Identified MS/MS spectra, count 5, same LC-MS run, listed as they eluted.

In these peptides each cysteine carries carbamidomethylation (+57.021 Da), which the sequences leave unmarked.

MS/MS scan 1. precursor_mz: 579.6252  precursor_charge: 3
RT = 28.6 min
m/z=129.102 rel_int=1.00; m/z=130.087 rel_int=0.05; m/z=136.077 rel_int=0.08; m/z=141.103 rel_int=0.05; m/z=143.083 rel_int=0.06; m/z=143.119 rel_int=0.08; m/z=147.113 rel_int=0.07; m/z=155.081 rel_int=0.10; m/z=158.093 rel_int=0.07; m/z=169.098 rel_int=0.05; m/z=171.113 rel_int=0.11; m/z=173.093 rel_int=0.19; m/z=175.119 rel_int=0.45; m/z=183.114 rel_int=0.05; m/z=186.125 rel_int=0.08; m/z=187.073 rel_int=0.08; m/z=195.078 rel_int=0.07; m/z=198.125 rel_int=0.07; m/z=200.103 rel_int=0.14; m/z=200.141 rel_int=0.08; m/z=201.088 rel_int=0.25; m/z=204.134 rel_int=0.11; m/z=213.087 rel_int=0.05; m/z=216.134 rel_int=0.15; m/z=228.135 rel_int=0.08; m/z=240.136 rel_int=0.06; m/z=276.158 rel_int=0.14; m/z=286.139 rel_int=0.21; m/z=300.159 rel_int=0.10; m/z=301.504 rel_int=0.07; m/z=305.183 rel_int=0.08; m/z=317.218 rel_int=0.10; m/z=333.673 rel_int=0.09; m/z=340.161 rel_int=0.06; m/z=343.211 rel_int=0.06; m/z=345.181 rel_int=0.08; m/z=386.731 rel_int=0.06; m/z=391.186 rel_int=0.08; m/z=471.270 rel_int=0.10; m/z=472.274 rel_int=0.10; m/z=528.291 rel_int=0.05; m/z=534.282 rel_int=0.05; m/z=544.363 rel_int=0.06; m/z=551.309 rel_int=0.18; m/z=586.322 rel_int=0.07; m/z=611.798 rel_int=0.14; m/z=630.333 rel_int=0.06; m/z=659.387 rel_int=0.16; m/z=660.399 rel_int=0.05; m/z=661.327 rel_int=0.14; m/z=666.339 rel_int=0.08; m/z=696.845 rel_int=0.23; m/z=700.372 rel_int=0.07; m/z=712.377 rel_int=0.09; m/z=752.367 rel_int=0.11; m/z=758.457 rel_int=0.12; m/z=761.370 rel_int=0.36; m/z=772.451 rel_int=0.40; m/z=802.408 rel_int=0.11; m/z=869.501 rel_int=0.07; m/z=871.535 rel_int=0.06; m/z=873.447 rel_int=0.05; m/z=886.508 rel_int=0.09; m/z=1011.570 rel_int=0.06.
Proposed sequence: SKEAVVNLDDDYGRR (almost certain, 99%)
Peak identities:
136.08 imm. Y
158.09 y1-NH3
173.09 b3++
175.12 y1
198.13 b2-H2O
216.13 b2
276.16 y4++
300.16 EAV internal
333.67 y5++
345.18 b3
391.19 y6++
534.28 y4-NH3
551.31 y4
611.80 y10++
661.33 y11++
666.34 y5
696.85 y12++
752.37 y13-H2O++
761.37 y13++

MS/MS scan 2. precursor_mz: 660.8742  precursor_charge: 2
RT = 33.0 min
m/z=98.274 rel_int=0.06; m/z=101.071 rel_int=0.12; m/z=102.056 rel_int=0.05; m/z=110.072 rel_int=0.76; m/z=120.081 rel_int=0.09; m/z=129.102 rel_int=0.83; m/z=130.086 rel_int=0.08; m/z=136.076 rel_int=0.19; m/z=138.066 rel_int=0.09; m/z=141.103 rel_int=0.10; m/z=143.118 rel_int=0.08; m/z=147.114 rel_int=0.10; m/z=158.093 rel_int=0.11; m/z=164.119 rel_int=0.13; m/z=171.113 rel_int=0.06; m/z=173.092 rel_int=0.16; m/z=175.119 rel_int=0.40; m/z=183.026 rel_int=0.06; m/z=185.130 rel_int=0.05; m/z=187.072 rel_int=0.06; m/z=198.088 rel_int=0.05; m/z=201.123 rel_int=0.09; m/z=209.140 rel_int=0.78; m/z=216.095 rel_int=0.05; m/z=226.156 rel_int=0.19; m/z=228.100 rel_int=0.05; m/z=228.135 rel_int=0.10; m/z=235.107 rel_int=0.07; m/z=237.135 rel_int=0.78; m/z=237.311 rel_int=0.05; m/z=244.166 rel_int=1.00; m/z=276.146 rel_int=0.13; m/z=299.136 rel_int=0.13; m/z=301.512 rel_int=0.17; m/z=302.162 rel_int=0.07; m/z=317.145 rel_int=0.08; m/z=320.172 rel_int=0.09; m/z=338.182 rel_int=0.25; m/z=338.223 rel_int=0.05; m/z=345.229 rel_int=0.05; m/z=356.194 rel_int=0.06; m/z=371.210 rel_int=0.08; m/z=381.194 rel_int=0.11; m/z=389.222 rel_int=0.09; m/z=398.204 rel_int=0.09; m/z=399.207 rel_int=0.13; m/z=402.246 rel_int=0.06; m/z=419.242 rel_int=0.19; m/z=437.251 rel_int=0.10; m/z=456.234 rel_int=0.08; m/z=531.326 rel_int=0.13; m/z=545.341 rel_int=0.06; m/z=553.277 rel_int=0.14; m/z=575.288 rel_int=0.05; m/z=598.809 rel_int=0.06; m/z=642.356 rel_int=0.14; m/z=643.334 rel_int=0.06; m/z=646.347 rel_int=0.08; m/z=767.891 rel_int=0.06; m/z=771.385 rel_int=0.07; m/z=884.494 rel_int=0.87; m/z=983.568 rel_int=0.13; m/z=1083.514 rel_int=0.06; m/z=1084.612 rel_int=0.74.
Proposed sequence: HVTVPVIASGGAGR (highly likely, 90%)
Peak identities:
110.07 imm. H
158.09 y1-NH3
175.12 y1
185.13 IA internal
201.12 VT internal
209.14 a2
237.14 b2
320.17 b3-H2O
338.18 b3
419.24 b4-H2O
437.25 b4
575.29 y7
884.49 y10
983.57 y11
1084.61 y12

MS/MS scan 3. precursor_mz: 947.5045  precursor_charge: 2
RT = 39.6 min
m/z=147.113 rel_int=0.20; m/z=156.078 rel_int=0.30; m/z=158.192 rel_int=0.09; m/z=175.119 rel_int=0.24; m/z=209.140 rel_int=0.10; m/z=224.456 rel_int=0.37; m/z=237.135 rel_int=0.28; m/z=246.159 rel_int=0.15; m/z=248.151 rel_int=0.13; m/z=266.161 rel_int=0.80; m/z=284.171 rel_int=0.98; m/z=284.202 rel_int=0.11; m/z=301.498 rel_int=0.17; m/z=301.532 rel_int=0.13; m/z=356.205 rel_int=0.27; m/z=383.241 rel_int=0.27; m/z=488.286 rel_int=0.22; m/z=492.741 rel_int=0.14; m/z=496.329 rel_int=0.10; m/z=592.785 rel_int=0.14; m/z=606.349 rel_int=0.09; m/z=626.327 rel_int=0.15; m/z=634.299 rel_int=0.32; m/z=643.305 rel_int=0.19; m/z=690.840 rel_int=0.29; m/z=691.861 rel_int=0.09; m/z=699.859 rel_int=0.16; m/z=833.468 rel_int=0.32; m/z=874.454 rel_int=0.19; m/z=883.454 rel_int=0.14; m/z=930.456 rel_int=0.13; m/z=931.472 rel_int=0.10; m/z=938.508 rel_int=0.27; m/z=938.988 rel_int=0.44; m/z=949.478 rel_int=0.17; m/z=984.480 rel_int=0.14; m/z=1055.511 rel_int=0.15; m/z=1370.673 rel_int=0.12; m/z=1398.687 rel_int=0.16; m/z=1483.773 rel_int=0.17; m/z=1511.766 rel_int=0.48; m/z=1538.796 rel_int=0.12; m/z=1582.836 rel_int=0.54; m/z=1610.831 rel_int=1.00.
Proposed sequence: AQRPSVCNAAETLLVHK (almost certain, 99%)
Peak identities:
147.11 y1
209.14 VH-CO internal
237.14 VH internal
266.16 y2-H2O
284.17 y2
356.21 b3
383.24 y3
492.74 b9++
496.33 y4
592.79 b11++
634.30 b12-H2O++
643.31 b12++
690.84 b13-H2O++
874.45 b16++
938.51 p-H2O++
938.99 p-NH3++
984.48 b9
1055.51 b10
1398.69 b13
1483.77 a14
1511.77 b14
1538.80 y14
1582.84 a15
1610.83 b15

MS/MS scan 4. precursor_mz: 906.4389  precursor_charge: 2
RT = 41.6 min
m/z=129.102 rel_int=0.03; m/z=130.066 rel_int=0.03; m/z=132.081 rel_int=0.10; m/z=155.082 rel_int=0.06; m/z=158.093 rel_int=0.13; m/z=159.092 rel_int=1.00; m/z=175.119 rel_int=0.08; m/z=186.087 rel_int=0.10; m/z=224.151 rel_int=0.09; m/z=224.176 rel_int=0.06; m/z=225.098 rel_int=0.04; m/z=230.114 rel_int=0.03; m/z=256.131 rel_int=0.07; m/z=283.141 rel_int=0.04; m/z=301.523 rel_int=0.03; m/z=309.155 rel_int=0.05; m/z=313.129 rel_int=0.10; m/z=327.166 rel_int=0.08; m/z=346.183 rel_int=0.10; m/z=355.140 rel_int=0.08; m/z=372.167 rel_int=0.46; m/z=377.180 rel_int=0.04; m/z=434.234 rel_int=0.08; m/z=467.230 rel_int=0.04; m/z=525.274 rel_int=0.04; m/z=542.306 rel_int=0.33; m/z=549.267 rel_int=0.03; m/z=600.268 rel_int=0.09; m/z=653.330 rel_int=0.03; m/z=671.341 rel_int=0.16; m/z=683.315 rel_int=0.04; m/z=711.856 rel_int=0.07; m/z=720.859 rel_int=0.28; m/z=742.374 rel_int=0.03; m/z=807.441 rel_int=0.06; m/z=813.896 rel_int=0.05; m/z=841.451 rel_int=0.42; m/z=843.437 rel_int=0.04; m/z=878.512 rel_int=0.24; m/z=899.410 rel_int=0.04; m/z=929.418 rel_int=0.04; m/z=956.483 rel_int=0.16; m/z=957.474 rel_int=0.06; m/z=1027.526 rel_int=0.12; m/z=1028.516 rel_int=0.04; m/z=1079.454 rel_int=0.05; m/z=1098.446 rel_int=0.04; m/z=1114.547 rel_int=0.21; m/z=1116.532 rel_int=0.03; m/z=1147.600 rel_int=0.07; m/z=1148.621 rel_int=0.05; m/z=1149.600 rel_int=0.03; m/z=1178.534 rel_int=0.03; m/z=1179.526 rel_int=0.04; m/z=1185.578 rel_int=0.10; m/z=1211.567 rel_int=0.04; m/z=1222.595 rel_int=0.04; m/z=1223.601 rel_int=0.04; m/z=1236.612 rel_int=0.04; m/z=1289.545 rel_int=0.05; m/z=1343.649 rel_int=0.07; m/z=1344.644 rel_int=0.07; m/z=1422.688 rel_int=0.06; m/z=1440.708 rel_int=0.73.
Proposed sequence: NAWPGTASADGIEPVGGGR (almost certain, 99%)
Peak identities:
155.08 PG internal
158.09 a2
159.09 imm. W
175.12 y1
186.09 b2
230.11 GTA internal
256.13 PGT internal
327.17 PGTA internal
346.18 y4
355.14 b3-NH3
372.17 b3
525.27 y6-NH3
542.31 y6
549.27 y12-NH3++
653.33 y7-H2O
671.34 y7
711.86 y16-H2O++
720.86 y16++
813.90 y17++
841.45 y9
956.48 y10
1114.55 y12
1185.58 y13
1343.65 y15
1344.64 y15 isotope
1422.69 y16-H2O
1440.71 y16

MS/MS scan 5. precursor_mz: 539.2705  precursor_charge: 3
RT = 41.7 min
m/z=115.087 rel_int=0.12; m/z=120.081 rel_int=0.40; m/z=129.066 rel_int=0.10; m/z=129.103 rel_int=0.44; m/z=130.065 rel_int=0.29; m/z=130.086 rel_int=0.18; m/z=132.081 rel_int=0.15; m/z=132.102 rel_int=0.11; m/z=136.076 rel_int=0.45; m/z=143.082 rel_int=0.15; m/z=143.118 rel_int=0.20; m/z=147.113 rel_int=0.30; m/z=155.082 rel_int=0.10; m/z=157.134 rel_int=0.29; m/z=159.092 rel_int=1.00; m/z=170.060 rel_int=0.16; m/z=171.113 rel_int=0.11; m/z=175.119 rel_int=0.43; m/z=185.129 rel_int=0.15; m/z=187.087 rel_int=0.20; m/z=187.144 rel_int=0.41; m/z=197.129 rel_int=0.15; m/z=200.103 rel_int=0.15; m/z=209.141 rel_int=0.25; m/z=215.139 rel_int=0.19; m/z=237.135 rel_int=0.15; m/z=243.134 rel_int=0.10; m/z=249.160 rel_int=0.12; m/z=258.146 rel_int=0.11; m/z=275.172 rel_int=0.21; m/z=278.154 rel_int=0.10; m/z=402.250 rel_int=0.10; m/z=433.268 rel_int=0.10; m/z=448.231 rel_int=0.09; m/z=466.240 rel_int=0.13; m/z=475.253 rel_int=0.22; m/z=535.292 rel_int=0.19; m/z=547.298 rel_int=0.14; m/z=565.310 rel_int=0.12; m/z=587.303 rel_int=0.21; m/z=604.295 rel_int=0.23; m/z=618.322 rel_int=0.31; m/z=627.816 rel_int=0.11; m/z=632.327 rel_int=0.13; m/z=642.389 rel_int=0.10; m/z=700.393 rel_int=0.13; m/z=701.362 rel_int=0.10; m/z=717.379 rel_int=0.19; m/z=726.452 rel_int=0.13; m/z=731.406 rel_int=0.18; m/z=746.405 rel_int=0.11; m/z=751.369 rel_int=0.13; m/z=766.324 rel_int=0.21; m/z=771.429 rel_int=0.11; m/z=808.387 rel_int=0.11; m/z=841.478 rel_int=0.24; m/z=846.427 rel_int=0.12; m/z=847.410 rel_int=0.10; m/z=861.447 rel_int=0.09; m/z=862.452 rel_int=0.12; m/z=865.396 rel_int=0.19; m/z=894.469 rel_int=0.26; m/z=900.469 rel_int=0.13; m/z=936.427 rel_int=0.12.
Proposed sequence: GGHTLVWGGSESGLMK (almost certain, 99%)
Peak identities:
129.10 y1-H2O
130.09 y1-NH3
147.11 y1
159.09 imm. W
258.15 SGL internal
278.15 y2
448.23 b5-H2O
466.24 b5
535.29 y5
547.30 b6-H2O
565.31 b6
632.33 y12++
751.37 y7
808.39 y8
Probable second peptide in the scan: KLETDLAELEAEGAK, 3+, precursor 539.62. Ions: y3 275.17, y5 475.25, b5 587.30, y6 604.30, b6 700.39, y7 717.38, b7 771.43, y8 846.43, b8 900.47

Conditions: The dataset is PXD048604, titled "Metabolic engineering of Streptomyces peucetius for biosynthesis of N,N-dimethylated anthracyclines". The biological source of the sample is Streptomyces peucetius subsp. caesius. Proteins were subjected to digestion with trypsin. Instrument and fragmentation method: Q Exactive HF, HCD.